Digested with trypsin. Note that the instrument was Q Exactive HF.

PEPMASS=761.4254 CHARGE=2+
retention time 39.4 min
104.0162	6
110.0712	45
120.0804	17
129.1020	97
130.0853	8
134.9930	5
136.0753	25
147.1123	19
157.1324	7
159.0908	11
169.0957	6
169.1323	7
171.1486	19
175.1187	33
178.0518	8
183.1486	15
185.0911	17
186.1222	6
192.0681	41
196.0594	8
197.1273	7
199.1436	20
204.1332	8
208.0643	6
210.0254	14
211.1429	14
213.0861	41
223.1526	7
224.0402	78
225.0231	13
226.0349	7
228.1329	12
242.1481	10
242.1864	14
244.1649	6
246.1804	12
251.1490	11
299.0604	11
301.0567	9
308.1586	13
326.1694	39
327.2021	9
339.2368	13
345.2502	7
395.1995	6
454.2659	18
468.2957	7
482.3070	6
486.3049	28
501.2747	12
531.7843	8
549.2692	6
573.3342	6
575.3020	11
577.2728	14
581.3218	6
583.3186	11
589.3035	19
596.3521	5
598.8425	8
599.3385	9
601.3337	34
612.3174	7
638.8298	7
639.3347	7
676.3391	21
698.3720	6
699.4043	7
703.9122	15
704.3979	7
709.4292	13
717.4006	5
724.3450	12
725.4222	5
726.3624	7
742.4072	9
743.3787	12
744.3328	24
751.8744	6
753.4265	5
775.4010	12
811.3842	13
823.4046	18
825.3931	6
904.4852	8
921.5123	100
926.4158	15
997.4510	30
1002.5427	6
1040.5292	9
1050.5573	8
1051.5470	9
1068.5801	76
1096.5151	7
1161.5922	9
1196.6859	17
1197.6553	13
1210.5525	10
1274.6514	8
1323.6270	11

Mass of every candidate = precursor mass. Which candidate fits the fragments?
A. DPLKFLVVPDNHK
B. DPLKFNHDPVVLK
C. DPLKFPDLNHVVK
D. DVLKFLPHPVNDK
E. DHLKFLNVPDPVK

C, peptide DPLKFPDLNHVVK.

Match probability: 99%
Peak identities:
110.0712,immonium H
120.0804,immonium F
129.1020,y1-H2O
130.0853,y1-NH3
147.1123,y1
185.0911,a2
213.0861,b2
246.1804,y2
308.1586,b3-H2O
326.1694,b3
339.2368,internal PLK
345.2502,y3
454.2659,b4
482.3070,y4
486.3049,internal PLKF
573.3342,a5
577.2728,internal PDLNH
583.3186,b5-H2O
589.3035,b10²⁺
596.3521,y5
598.8425,y10²⁺
599.3385,y10²⁺ iso1
601.3337,b5
638.8298,b11²⁺
639.3347,b11²⁺ iso1
676.3391,internal PDLNHV
703.9122,y12²⁺
709.4292,y6
904.4852,y8-NH3
921.5123,y8
1040.5292,b9
1050.5573,y9-H2O
1051.5470,y9-NH3
1068.5801,y9
1196.6859,y10